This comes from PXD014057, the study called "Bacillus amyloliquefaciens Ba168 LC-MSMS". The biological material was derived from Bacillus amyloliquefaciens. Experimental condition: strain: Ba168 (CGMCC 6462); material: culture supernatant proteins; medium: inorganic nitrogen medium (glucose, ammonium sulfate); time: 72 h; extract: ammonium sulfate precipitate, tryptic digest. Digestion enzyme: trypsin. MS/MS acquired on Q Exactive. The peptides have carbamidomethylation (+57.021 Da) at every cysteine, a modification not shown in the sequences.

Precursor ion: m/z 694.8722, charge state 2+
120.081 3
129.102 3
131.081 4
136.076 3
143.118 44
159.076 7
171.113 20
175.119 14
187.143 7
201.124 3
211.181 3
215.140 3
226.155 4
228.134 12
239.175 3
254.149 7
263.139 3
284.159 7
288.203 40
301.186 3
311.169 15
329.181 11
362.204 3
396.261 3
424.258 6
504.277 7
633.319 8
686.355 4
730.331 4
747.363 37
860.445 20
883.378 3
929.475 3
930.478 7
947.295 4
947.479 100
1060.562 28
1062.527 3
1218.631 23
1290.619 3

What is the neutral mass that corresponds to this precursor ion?
The m/z less the proton mass (1.00728), all multiplied by 2, is 1387.730 Da.

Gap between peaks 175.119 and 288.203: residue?
The two peaks differ by 113.084; this matches leucine or isoleucine (L/I), residue mass 113.084.

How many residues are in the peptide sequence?
13 residues.

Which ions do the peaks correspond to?
y8 (947.479) | a2 (143.118) | y2 (288.203) | y6 (747.363) | y9 (1060.562) | y11 (1218.631) | y7 (860.445) | b2 (171.113) | b4-H2O (311.169) | y1 (175.119) | b3 (228.134) | b4 (329.181) | y5 (633.319) | GT internal (159.076) | y4 (504.277) | TI-CO internal (187.143) | b5-H2O (424.258) | y6-NH3 (730.331) | p-NH3²⁺ (686.355) | GT-CO internal (131.081) | y8-H2O (929.475) | IS internal (201.124) | TI internal (215.140) | a4 (301.186)

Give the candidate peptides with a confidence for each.
GIGTISINETDLR
Match probability: 0.99